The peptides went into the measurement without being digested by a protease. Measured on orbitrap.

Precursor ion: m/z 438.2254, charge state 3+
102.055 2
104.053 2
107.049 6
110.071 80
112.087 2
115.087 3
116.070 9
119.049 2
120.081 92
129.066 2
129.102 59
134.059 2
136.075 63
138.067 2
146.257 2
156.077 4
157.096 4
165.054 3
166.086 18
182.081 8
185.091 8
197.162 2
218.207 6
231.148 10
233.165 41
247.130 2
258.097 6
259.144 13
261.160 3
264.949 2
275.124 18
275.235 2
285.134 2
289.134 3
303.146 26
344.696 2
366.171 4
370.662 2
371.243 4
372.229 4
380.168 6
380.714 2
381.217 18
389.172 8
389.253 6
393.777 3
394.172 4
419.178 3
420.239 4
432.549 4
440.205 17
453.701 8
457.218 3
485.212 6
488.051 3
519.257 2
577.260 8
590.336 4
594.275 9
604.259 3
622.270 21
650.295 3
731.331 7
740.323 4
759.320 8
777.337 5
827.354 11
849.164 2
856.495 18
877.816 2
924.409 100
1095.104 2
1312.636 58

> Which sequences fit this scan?
#1 KFIPSYHHHF: 99%

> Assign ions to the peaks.
924.41,y7
120.08,F immonium
110.07,H immonium
136.08,Y immonium
233.17,internal FI-CO
303.15,y2
622.27,internal PSYHH
166.09,y1
275.12,internal HH
440.21,y3
259.14,b2-NH3
827.35,y6
453.70,y7-H2O 2+
577.26,y4
185.09,internal PS
389.25,b3
485.21,internal PSYH
740.32,y5
372.23,b3-NH3
371.24,b3-H2O
157.10,internal PS-CO
432.55,p-NH3 3+
261.16,internal FI
289.13,y4 2+
285.13,y2-H2O
247.13,internal HH-CO
370.66,y5 2+

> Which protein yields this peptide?
Meiosis regulator and mRNA stability factor 1 (MARF1, Q9Y4F3), residues 1283 to 1292.

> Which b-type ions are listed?
b3.

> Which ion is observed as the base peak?
m/z 924.409 represents y7, namely the last 7 residues (PSYHHHF), charge 1+.

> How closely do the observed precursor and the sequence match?
The calculated m/z equals 438.2244; accordingly, the error equals +2.4 ppm.